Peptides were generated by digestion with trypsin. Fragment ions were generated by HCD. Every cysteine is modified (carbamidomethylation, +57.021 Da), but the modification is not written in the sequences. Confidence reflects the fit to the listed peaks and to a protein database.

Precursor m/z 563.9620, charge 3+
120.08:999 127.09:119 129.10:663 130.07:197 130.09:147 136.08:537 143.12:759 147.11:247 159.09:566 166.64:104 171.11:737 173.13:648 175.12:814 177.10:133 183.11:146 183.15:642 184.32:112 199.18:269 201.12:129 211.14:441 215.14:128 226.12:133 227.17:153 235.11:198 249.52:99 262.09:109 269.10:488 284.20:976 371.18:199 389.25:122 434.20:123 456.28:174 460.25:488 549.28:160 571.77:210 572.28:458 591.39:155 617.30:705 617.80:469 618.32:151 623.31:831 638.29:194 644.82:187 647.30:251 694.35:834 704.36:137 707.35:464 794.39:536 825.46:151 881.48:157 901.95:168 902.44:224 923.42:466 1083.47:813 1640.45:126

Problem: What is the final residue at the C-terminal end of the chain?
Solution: Residue: arginine (R).

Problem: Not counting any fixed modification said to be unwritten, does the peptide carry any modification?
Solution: No, there is none to report.

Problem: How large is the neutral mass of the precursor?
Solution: That works out to 1688.864 Da: (m/z − 1.00728) × 3.

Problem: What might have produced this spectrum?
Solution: GILIPLCESGTCTLR
Confidence: near certain

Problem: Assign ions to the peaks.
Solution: y1 at 175.12; y3 at 389.25; y4 at 549.28; y6 at 707.35; y7 at 794.39; y8 at 923.42; y9 at 1083.47; y11++ at 647.30; b2 at 171.11; b3 at 284.20; y11-H2O++ at 638.29; a2 at 143.12; internal PLC at 371.18

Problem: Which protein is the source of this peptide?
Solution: Bystin (BYSL, Q13895), residues 289 to 303.